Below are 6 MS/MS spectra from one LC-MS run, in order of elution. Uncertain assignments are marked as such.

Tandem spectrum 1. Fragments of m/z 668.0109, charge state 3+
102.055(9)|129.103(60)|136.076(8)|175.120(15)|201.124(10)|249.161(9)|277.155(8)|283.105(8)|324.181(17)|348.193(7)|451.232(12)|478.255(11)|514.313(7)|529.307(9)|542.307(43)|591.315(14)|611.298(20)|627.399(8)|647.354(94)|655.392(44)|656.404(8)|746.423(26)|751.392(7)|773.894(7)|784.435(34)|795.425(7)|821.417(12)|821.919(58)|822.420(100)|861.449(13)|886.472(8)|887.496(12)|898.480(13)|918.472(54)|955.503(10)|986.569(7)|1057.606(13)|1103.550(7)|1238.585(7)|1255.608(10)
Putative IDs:
1) TRGGAVLENGQGDVPVFER via the M+1 peak (prob. 0.98)
Mods: none | Molecular formula: C85H137N27O29 | Monoisotopic mass: 2000.0076 Da | Observed mass: 2001.011 Da (M+1 peak)
Peak assignments: 102.055 E immonium, 175.120 y1, 324.181 y5^2+, 451.232 y3, 478.255 b10^2+, 514.313 a6, 542.307 b6, 627.399 a7, 647.354 y5, 655.392 b7, 746.423 y6, 784.435 b8, 861.449 y7, 898.480 b9, 918.472 y8, 955.503 b10, 1103.550 y10, 1238.585 b13-NH3, 1255.608 b13

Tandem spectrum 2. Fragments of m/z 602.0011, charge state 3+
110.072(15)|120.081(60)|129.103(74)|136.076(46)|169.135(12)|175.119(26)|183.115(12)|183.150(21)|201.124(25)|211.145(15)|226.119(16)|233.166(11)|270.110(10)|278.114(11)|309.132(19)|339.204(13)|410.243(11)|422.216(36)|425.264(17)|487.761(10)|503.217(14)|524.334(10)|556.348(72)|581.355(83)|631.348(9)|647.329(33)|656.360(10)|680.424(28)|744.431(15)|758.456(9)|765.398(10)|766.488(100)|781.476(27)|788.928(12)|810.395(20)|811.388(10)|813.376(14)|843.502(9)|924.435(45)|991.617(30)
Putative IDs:
1) NGHIPGAYNIPLPQLAK via the M+1 peak (prob. 0.70)
2) NGHIPGAYN[+0.9840]IPLPQLAK (prob. 0.15)
A deamidated peptide is hard to tell from a heavier isotope of the unmodified one.
Observed mass: 1802.981 Da (M+1 peak)
Peak assignments under the best match: 110.072 H immonium, 129.103 y1-H2O, 136.076 Y immonium, 183.150 int(IP-CO), 201.124 y2-NH3, 211.145 int(IP), 226.119 int(PQ), 278.114 int(YN), 309.132 b3, 339.204 int(LPQ), 410.243 int(PQLA), 422.216 b4, 556.348 y5, 647.329 b7, 766.488 y7, 810.395 b8, 924.435 b9

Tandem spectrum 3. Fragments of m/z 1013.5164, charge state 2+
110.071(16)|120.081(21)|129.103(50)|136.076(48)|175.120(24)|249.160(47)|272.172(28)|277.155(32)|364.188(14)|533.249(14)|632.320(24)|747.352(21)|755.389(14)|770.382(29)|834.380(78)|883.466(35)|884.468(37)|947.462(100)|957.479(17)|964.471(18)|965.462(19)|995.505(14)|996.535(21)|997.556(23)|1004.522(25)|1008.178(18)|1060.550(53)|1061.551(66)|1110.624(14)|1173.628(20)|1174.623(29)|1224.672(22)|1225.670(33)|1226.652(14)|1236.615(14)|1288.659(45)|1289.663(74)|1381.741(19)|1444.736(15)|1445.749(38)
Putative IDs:
1) LYSSEGVDLIISDVNM[+15.9949]PR via the M+2 peak (prob. 0.98)
Mods: oxidation on M16 | Molecular formula: C87H142N22O31S | Monoisotopic mass: 2022.9932 Da | Observed mass: 2025.018 Da (M+2 peak)
Peak assignments: 136.076 Y immonium, 175.120 y1, 249.160 a2, 272.172 y2, 277.155 b2, 364.188 b3, 533.249 y4, 632.320 y5, 747.352 y6, 770.382 y7-CH4SO, 834.380 y7, 883.466 y8-CH4SO, 884.468 y8-CH4SO iso1, 947.462 y8, 964.471 b9, 1060.550 y9, 1061.551 y9 iso1, 1173.628 y10, 1174.623 y10 iso1, 1288.659 y11, 1289.663 y11 iso1, 1444.736 y13, 1445.749 y13 iso1

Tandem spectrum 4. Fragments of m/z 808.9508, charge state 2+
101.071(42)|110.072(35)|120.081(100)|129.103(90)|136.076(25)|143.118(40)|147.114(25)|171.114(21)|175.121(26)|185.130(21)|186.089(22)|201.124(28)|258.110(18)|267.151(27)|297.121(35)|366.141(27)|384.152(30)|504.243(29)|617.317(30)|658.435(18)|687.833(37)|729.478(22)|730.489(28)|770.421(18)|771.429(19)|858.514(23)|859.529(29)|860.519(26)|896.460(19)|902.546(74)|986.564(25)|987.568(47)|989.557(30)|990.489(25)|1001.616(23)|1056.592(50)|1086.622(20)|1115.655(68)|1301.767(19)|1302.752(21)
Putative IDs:
1) EGQSVNVGDILMIIK via the M+1 peak (prob. 0.90)
Mods: none | Molecular formula: C70H122N18O23S | Monoisotopic mass: 1614.8651 Da | Observed mass: 1615.887 Da (M+1 peak)
Peak assignments: 101.071 Q immonium, 129.103 y1-H2O, 147.114 y1, 297.121 b3-H2O, 384.152 b4-H2O, 730.489 y6, 902.546 y8, 1001.616 y9, 1115.655 y10, 1301.767 y12

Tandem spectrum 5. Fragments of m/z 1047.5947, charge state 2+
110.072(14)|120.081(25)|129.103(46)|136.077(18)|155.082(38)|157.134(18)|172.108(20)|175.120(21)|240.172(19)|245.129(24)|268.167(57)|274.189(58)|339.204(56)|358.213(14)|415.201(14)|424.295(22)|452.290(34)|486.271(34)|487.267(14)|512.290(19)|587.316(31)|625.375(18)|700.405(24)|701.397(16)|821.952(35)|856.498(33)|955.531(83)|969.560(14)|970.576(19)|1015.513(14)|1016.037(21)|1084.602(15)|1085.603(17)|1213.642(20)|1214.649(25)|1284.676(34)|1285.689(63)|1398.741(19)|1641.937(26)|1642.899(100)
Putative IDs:
1) ALPGLPFIAEDLGVITPDVR via the M+1 peak (prob. 0.99)
Mods: none | Molecular formula: C97H157N23O28 | Monoisotopic mass: 2092.1568 Da | Observed mass: 2093.175 Da (M+1 peak)
Peak assignments: 120.081 F immonium, 157.134 a2, 175.120 y1, 268.167 int(LPG), 274.189 y2, 339.204 b4, 358.213 int(LPF), 424.295 a5, 452.290 b5, 486.271 y4, 512.290 int(PGLPF), 587.316 y5, 625.375 int(PGLPFI), 700.405 y6, 856.498 y8, 969.560 y9, 1084.602 y10, 1085.603 y10 iso1, 1213.642 y11, 1214.649 y11 iso1, 1284.676 y12, 1285.689 y12 iso1

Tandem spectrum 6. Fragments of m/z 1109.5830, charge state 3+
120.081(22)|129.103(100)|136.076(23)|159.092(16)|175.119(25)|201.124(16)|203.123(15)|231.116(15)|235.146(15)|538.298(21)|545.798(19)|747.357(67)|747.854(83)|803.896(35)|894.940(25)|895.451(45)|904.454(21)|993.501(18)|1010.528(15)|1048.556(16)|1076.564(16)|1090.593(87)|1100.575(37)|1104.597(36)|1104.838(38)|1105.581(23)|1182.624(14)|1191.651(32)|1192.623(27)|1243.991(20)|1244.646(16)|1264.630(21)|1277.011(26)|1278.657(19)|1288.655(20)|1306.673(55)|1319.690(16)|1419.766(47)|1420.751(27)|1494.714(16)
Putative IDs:
1) MVTGGYIREEELDLVTVLDTPEQVVSYIR via the M+2 peak (prob. 0.90)
Mods: none | Molecular formula: C147H238N36O49S | Monoisotopic mass: 3323.6959 Da | Observed mass: 3325.727 Da (M+2 peak)
Peak assignments: 136.076 Y immonium, 175.119 y1, 201.124 int(VT), 203.123 a2, 231.116 b2, 538.298 y4, 545.798 y9^2+, 747.357 b13^2+, 747.854 b13^2+ iso1, 803.896 b14^2+, 894.940 b16-H2O^2+, 895.451 b16-NH3^2+, 1090.593 y9, 1191.651 y10, 1288.655 y11-H2O, 1306.673 y11, 1419.766 y12

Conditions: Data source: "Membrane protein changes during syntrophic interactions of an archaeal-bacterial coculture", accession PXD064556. Species in the dataset: Nitratidesulfovibrio vulgaris str. Hildenborough and Methanococcus maripaludis S2. Digestion enzyme: trypsin. Which instrument and fragmentation? Orbitrap Exploris 480 and HCD.